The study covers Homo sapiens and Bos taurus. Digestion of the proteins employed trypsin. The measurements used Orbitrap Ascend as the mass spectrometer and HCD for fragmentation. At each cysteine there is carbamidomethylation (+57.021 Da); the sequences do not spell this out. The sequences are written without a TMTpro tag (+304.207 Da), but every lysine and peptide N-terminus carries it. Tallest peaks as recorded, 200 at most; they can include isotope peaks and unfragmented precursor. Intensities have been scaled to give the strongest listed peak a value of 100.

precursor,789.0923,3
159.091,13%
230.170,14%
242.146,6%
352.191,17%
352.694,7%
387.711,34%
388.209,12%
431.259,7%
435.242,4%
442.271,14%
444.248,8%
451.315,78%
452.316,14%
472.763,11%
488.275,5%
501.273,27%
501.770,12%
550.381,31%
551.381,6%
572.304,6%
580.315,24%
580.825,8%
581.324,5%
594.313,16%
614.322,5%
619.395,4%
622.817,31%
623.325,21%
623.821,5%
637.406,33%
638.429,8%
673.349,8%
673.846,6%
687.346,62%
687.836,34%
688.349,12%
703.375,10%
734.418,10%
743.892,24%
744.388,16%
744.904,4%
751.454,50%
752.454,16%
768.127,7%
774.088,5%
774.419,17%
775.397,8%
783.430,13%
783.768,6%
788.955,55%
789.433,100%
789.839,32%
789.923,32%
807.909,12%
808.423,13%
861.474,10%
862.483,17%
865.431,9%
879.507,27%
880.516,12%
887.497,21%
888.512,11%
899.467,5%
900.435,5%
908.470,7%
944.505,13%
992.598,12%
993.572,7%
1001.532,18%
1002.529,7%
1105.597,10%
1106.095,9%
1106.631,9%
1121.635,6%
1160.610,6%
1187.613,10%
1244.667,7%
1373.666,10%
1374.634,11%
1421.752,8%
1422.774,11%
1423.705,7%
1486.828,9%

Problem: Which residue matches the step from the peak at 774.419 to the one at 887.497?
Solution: The step is 113.078; leucine or isoleucine (L/I) has residue mass 113.084 and matches it.

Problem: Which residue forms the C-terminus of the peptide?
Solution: Lysine [K].

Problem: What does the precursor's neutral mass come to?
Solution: Evaluating 3 × (m/z − 1.00728) gives 2364.255 Da.

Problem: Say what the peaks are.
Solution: W immonium 159.091, internal-LQ 242.146, b3++ 352.191, b3++ 13C 352.694, b4++ 387.711, b4++ 13C 388.209, y5-H2O++ 431.259, b5-H2O++ 435.242, b1 442.271, b5++ 444.248, y1 451.315, y1 13C 452.316, b6++ 472.763, b7++ 501.273, b7++ 13C 501.770, y2 550.381, y2 13C 551.381, y8-H2O++ 580.825, y8-H2O++ 13C 581.324, b8++ 594.313, y3-H2O 619.395, b9++ 622.817, b9++ 13C 623.325, b9++ 13C2 623.821, y3 637.406, b10++ 687.346, b3 703.375, y4-NH3 734.418, b11++ 743.892, b11++ 13C 744.388, y4 751.454, y4 13C 752.454, b4 774.419, precursor-NH3+++ 783.430, precursor-NH3+++ 13C 783.768, b12++ 807.909, y5-NH3 862.483, y5 879.507, y5 13C 880.516, b5 887.497, b6 944.505, y6 992.598, b7 1001.532, b7 13C 1002.529, y7 1121.635, b8 1187.613, b10 1373.666, y10 1421.752

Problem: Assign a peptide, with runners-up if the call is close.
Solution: HFNALGGWGELQNSVK
Estimated confidence: secure

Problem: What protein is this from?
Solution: Leukotriene A-4 hydrolase (LTA4H, P09960, Homo sapiens), residues 340 to 355.

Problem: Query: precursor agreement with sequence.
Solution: The calculated m/z equals 789.1018; accordingly, the error equals -12.0 ppm.

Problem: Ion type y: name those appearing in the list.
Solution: y1, y2, y3, y4, y5, y6, y7 and y10.